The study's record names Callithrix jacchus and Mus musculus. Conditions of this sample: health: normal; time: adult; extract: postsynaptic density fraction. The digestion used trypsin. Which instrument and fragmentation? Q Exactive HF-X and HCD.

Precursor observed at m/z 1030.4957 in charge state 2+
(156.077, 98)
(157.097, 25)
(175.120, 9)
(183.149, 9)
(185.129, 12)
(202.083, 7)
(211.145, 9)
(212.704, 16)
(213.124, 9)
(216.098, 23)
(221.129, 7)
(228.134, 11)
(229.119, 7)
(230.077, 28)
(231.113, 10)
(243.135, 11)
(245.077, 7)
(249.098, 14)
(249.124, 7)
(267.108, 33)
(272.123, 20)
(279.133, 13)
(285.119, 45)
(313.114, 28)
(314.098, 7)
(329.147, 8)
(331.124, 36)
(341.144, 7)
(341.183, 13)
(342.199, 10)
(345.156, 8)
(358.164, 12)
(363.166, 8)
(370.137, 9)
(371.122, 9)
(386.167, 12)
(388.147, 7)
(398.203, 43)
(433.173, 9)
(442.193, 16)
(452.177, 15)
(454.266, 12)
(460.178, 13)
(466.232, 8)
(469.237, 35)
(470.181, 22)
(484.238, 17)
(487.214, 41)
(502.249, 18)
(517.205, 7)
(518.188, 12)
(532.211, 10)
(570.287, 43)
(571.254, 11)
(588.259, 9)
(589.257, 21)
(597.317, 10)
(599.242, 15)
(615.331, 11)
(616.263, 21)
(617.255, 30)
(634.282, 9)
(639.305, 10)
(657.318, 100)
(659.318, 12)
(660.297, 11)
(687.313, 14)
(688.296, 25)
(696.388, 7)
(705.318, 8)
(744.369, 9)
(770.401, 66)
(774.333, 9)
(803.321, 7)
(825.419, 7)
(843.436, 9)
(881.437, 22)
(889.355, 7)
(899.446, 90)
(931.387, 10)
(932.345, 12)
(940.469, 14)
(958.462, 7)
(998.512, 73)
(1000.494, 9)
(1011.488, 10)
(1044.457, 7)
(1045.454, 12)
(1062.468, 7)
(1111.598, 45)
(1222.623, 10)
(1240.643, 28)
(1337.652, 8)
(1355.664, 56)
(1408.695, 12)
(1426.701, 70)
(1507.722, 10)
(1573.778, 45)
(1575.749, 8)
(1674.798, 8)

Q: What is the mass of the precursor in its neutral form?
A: Neutral mass = 2 × (m/z − 1.00728) = 2058.977 Da.

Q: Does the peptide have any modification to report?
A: Nope.

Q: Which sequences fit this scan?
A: GVDNTFADELVELSTALEH
Estimated confidence: confident

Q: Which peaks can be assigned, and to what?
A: y1 156.08, y2 285.12, y3 398.20, y4 469.24, y5 570.29, y6 657.32, y7 770.40, y8 899.45, y9 998.51, y10 1111.60, y11 1240.64, y12 1355.66, y13 1426.70, y14 1573.78, b2 157.10, b3 272.12, b4 386.17, b5 487.21, b6 634.28, b7 705.32, b10 1062.47, y2-H2O 267.11, y6-H2O 639.31, y8-H2O 881.44, y11-H2O 1222.62, y12-H2O 1337.65, y13-H2O 1408.70, b6-NH3 617.26, b7-H2O 687.31, b7-NH3 688.30, b8-NH3 803.32, b10-H2O 1044.46, b10-NH3 1045.45, internal-AL 185.13, internal-DN-CO 202.08, internal-NT 216.10, internal-TF-CO 221.13, internal-VE 229.12, internal-DN 230.08, internal-TF-H2O 231.11, internal-EL 243.14, internal-DE 245.08, internal-TF 249.12, internal-DNT-H2O 313.11, internal-VDN 329.15, internal-DNT 331.12, internal-ELV 342.20, internal-NTF-H2O 345.16, internal-NTF 363.17

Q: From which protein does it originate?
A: Complement component 1 Q subcomponent-binding protein, mitochondrial (C1qbp, O35658, Mus musculus), residues 243 to 261 (shared; other genes: 1).

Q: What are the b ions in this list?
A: b2, b3, b4, b5, b6, b7 and b10.